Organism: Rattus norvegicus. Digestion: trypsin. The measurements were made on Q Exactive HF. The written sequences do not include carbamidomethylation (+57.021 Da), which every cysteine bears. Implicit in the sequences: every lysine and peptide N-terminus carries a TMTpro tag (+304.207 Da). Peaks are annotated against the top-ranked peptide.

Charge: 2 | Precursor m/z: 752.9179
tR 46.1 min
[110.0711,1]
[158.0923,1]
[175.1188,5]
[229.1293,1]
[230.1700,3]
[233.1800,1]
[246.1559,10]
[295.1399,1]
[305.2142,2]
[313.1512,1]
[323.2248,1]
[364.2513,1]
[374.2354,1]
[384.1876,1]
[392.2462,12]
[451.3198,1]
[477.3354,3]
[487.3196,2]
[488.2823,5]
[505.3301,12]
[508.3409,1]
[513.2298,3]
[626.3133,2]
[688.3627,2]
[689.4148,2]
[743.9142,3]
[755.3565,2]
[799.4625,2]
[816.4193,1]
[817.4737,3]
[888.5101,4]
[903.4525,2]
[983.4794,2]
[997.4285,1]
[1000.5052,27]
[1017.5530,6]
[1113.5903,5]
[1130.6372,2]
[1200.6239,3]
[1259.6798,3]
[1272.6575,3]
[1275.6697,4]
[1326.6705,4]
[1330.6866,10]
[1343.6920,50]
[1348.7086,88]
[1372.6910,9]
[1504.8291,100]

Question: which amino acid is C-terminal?
Arginine, written R.

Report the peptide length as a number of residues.
It has 11 residues.

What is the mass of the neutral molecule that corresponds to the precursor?
Multiplying (m/z − 1.00728) by 2 gives a neutral mass of 1503.821 Da.

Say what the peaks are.
- precursor, 1504.8291
- y9, 1000.5052
- b2, 505.3301
- b1, 392.2462
- y2, 246.1559
- b7, 1017.5530
- y1, 175.1188
- y4, 488.2823
- y10, 1113.5903
- b6, 888.5101
- a2, 477.3354
- b9, 1259.6798
- b5, 817.4737
- int(PSQAE), 513.2298
- precursor-H2O^2, 743.9142
- intact tag, 305.2142
- y9-NH3, 983.4794
- b2-H2O, 487.3196
- b5-H2O, 799.4625
- y6, 688.3627
- b8, 1130.6372
- int(PSQAEI), 626.3133
- y8, 903.4525
- b4, 689.4148
- y2-NH3, 229.1293
- y1-NH3, 158.0923
- int(PSQ), 313.1512
- a1, 364.2513
- int(PSQ-H2O), 295.1399
- int(PSQA), 384.1876
- y7, 816.4193

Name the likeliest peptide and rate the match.
#1 SIPSQAEIEAR (confidence 0.99)

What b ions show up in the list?
b1, b2, b4, b5, b6, b7, b8 and b9.

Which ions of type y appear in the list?
y1, y2, y4, y6, y7, y8, y9 and y10.

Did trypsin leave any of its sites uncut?
It has none.

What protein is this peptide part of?
Zinc finger FYVE-type containing 19 (Zfyve19, A0A8I6GL48), residues 158 to 168.